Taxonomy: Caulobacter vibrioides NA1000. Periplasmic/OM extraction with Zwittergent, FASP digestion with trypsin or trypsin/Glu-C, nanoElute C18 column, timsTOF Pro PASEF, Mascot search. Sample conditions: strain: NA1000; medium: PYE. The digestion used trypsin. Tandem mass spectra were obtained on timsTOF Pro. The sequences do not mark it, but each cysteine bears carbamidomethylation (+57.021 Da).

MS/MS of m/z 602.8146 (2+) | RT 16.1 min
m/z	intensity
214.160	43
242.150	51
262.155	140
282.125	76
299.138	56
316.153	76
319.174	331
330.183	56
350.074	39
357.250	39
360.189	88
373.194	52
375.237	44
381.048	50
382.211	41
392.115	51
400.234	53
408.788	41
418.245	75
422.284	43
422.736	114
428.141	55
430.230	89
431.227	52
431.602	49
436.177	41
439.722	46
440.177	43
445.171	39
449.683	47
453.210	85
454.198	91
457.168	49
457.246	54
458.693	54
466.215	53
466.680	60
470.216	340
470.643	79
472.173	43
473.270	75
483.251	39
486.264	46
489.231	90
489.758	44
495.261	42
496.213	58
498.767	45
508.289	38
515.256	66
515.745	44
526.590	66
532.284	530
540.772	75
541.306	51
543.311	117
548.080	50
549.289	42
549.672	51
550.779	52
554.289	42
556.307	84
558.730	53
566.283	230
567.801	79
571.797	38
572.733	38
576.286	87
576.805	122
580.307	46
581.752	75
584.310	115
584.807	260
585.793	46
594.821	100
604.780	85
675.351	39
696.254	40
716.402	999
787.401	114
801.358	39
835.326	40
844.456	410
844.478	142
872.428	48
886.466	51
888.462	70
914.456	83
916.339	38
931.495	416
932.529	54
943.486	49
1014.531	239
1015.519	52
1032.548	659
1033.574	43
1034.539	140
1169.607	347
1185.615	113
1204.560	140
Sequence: ATTSQLANVGSR, 0.99
Formula: C48H85N17O19 | Monoisotopic mass: 1203.6208 Da | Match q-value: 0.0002
Marked peaks: 262.155: y2; 319.174: y3; 418.245: y4; 532.284: y5; 716.402: y7; 844.456: y8; 422.736: y8(2+); 931.495: y9; 1032.548: y10; 489.231: b5; 787.401: b8; 886.466: b9; 943.486: b10; 400.234: y4-18; 515.256: y5-17; 914.456: y9-17; 457.246: y9-18(2+); 1014.531: y10-18; 1015.519: y10-17; 584.310: b6-18; 242.150: QL internal; 430.230: TSQL internal